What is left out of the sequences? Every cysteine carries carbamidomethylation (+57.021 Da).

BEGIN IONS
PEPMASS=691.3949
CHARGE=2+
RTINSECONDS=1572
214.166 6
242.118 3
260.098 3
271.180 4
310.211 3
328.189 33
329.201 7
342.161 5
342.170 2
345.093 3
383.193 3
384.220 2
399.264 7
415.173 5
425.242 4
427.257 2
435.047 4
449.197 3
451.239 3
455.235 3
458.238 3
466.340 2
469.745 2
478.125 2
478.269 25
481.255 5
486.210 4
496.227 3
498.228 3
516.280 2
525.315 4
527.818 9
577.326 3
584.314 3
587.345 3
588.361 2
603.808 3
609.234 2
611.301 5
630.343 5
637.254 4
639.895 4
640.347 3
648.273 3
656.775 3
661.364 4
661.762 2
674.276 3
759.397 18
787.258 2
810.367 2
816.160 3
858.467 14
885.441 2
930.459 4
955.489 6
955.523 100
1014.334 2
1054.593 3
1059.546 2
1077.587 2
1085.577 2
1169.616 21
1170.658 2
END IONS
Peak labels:
b3: 328.19
a4: 399.26
b4: 427.26
y9-NH3 2+: 469.75
y9 2+: 478.27
y5: 587.35
PVGDEL internal: 611.30
y7: 759.40
y8: 858.47
y9: 955.52
y10: 1054.59
y11: 1169.62
Best hit: IVDVPVGDELLGR [low, 50%] / IVDVPVGDEILGR [low, 50%]
Precursor neutral mass: 1380.775 Da

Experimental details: Peptides were produced with trypsin as the protease. Which instrument? timsTOF Pro.